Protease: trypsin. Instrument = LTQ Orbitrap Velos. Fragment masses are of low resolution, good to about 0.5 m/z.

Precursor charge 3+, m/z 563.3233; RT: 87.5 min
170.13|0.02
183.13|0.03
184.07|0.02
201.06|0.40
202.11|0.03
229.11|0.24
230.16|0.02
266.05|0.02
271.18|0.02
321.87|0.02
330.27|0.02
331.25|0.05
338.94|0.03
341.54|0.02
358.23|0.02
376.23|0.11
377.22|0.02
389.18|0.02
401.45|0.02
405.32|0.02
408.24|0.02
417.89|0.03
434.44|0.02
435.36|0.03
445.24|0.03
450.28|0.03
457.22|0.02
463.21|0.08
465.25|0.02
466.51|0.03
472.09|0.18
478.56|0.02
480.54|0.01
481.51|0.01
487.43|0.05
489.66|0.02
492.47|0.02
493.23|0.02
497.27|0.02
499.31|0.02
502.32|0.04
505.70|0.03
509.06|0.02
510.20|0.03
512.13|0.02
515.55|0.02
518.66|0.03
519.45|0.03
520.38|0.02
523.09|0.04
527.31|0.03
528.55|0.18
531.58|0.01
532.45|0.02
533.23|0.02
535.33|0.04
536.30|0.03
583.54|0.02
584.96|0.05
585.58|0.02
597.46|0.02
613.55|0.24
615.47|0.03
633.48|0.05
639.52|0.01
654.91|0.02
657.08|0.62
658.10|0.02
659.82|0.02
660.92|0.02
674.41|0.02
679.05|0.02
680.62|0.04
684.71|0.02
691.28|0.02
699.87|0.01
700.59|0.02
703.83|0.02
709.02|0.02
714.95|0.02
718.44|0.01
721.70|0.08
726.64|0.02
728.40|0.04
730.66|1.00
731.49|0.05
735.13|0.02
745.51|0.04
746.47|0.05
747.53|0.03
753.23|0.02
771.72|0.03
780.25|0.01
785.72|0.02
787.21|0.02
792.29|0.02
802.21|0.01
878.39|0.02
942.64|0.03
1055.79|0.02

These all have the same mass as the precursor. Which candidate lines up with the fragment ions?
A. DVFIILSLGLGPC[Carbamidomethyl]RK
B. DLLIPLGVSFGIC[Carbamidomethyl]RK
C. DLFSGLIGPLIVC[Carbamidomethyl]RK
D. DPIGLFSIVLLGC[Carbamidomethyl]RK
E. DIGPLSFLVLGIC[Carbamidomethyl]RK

Choice C (DLFSGLIGPLIVC[Carbamidomethyl]RK). Matches (b and y ions) = 5 for A, 10 for B, 16 for C, 10 for D and 10 for E.

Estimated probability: 0.99
Fragment annotation:
942.64: y8
472.09: y8^2
528.55: y9^2
584.96: y10^2
657.08: y12^2
730.66: y13^2
229.11: b2
376.23: b3
633.48: b6
746.47: b7
721.70: y13-18^2
728.40: b7-18
201.06: a2
463.21: b4 or y3
613.55: y11^2 or b12^2
377.22: b3 iso1
747.53: b7 iso1